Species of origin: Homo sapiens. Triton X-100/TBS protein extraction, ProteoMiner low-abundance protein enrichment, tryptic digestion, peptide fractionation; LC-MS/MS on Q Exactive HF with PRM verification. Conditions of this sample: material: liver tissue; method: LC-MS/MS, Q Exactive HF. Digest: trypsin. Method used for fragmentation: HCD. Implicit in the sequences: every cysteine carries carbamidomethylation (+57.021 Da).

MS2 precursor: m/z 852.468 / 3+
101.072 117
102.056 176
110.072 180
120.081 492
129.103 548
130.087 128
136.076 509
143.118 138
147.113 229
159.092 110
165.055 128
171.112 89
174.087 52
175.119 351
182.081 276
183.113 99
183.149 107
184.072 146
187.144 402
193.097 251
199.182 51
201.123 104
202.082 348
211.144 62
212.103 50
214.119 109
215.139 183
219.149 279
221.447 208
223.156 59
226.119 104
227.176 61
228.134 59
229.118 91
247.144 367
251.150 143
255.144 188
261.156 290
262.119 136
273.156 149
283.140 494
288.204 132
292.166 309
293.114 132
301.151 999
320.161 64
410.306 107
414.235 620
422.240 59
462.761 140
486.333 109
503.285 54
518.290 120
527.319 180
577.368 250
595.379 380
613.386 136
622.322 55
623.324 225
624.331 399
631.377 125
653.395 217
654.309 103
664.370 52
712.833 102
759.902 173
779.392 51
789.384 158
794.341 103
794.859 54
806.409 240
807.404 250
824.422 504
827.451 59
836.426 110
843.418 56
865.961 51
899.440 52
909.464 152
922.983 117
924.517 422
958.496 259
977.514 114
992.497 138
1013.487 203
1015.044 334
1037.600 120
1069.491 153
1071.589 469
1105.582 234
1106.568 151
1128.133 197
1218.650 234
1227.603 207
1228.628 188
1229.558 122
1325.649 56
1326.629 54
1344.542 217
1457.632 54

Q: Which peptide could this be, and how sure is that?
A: [+43.0058]-GTVIIIANHGDRIDIPPGAVLENK 99%

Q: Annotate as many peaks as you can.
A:
147.113	y1
261.156	y2
503.285	y4
924.517	y9
462.761	y9 2+
1037.600	y10
865.961	y16 2+
922.983	y17 2+
958.496	y18 2+
1015.044	y19 2+
1071.589	y20 2+
1128.133	y21 2+
202.082	b2
301.151	b3
414.235	b4
527.319	b5
759.902	b14 2+
129.103	y1-H2O
130.087	y1-NH3
184.072	b2-H2O
283.140	b3-H2O
174.087	a2
273.156	a3
226.119	internal PGA
228.134	internal GAV
422.240	internal PPGAV
102.056	E immonium
110.072	H immonium

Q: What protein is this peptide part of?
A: UTP--glucose-1-phosphate uridylyltransferase (UGP2, Q16851), residues 474 to 497.

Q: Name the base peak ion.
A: For m/z 301.151, the assignment is b3: the first 3 residues (GTV), charge 1+.

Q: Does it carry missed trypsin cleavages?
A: 1 missed, following R12.

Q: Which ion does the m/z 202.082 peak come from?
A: The peak at m/z 202.082 belongs to b2, i.e. the first 2 residues (GT), charge 1+.